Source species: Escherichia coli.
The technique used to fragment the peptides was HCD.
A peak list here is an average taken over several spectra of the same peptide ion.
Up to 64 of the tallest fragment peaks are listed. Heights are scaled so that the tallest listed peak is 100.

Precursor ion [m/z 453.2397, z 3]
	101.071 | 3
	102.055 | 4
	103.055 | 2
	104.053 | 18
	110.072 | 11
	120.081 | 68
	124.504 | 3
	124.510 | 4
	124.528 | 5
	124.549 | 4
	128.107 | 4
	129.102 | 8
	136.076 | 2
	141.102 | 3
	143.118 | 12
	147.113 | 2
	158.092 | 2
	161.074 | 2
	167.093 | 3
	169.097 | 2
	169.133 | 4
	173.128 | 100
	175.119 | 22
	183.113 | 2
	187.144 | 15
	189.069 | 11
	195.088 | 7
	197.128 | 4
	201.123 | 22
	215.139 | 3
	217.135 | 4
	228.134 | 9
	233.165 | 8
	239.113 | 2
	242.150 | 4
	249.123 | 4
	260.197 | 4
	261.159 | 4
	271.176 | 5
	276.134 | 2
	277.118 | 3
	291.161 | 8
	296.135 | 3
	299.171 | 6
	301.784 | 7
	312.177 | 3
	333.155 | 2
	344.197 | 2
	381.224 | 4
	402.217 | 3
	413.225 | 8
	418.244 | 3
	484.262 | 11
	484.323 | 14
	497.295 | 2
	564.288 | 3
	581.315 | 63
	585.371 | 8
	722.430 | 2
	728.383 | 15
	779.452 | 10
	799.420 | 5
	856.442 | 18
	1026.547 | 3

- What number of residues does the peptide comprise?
  Number of residues: 13.

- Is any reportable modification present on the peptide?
  No modifications to list.

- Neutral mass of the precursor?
  1356.697 Da, from (m/z − 1.00728) × 3.

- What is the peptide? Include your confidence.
  SLMGLGAFPATHR
Probability correct: 99%

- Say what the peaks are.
  104.053: imm(M) | 110.072: imm(H) | 120.081: imm(F) | 141.102: int(PA-CO) | 158.092: y1-NH3 | 161.074: int(MG-CO) | 169.097: int(PA) | 173.128: a2 | 175.119: y1 | 183.113: b2-H2O | 189.069: int(MG) | 201.123: b2 | 228.134: int(GLG) | 239.113: int(TH) | 242.150: int(LGA) | 276.134: int(GAF) | 291.161: y5++ | 299.171: int(GLGA) | 312.177: y2 | 413.225: y3 | 484.262: y4 | 564.288: y5-NH3 | 581.315: y5 | 728.383: y6 | 799.420: y7 | 856.442: y8 | 1026.547: y10